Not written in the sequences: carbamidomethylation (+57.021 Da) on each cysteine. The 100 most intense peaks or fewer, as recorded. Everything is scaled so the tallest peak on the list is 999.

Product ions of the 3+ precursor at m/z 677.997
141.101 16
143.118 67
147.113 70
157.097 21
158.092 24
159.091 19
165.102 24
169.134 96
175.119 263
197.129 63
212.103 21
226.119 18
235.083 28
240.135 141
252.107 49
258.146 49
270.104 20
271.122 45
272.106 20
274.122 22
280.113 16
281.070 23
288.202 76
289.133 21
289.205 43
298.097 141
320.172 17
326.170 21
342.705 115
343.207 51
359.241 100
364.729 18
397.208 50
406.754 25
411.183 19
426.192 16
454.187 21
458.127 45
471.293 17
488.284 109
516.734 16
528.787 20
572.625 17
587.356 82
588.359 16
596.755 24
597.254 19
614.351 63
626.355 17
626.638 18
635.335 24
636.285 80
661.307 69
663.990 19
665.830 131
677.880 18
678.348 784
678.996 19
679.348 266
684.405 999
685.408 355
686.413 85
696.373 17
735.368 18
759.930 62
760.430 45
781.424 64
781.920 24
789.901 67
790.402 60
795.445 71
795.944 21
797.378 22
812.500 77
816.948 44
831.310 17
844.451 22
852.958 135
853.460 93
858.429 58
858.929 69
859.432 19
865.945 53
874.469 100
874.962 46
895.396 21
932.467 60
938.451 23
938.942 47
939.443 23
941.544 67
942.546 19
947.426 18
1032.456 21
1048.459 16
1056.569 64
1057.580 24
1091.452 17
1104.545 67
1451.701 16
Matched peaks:
157.097,b1
158.092,y1-NH3
169.134,PV-CO internal
175.119,y1
197.129,PV internal
240.135,EK-H2O internal
258.146,EK internal
270.104,CH-CO internal
288.202,y2
289.133,a2
298.097,CH internal
326.170,PVE internal
342.705,y6++
343.207,y6++ M+1
359.241,y3
397.208,PVEA internal
406.754,y7++
426.192,a3
454.187,b3
458.127,CHC internal
488.284,y4
528.787,y9++
572.625,y14+++
587.356,y5
588.359,y5 M+1
684.405,y6
685.408,y6 M+1
686.413,y6 M+2
789.901,y13++
790.402,y13++ M+1
812.500,y7
858.429,y14++
858.929,y14++ M+1
859.432,y14++ M+2
938.451,y15++
941.544,y8
942.546,y8 M+1
1056.569,y9
1057.580,y9 M+1
1091.452,b8
First choice: [Carbamyl]-ICHCFSKDEKPVEAIR
How sure: confident, 99%
Other candidates: n/a
Neutral mass: 2030.969 Da

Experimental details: The sample material stems from Homo sapiens. Sample conditions: material: lung tissue; clinical group: lung squamous cell carcinoma tumor; method: label-free LC-MS/MS, Q Exactive, basic reversed-phase fractionation; fraction: bRPLC fraction 01. Protein digestion was performed with trypsin. How were the ions fragmented? By HCD.